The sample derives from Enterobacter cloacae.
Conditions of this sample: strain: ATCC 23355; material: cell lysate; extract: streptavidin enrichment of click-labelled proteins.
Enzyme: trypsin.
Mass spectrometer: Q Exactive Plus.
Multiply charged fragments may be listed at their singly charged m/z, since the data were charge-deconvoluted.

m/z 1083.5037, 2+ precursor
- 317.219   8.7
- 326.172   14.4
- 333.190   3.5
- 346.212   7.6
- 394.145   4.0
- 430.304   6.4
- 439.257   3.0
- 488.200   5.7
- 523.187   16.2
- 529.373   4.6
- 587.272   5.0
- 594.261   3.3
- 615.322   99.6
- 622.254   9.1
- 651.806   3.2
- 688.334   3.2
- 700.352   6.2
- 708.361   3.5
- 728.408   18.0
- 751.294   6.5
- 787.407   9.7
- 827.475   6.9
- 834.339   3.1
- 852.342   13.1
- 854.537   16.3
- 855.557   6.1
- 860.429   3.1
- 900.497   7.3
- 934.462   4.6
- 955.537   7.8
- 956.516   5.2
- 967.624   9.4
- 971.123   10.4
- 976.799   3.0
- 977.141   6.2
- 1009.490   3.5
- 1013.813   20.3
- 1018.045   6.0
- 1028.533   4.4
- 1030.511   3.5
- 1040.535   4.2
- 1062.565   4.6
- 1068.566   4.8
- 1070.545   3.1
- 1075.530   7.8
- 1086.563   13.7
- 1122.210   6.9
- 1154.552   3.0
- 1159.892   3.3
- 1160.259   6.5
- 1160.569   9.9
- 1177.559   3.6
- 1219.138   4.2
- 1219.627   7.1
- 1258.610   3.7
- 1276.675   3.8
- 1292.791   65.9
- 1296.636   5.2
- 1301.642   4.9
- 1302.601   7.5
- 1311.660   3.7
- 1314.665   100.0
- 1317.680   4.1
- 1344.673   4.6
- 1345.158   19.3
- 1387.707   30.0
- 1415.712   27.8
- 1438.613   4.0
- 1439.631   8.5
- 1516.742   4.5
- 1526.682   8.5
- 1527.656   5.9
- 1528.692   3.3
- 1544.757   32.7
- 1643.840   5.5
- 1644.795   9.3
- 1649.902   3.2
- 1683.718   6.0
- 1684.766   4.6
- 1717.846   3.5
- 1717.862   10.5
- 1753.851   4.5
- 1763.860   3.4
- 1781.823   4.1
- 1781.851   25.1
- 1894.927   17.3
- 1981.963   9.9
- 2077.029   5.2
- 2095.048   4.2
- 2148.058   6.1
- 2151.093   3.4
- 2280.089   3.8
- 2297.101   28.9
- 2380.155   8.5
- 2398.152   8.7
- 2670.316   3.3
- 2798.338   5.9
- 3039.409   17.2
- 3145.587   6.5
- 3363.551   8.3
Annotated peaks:
333.190  y3
615.322  y7
728.408  y8
827.475  y9
955.537  y10
1086.563  y11
1314.665  y13
1415.712  y14
708.361  y14^2
1544.757  y15
1643.840  y16
394.145  b3
523.187  b4
622.254  b5
751.294  b6
852.342  b7
1438.613  b12
1068.566  y11-18
834.339  b7-18
594.261  a5
488.200  int(PMMQ)
587.272  int(PMMQV)
700.352  int(PMMQVI)
Best match: DFMEVETPMMQVIPGGASAR (99%)
Modifications: none
Elemental formula: C92H148N24O30S3
Calculated mass: 2164.9955 Da
Mass error: -1.2 ppm
Bond coverage: 11 of 19
Order not fixed by the main ion series: D1-M3, P8-M9, P14-A17, S18-R20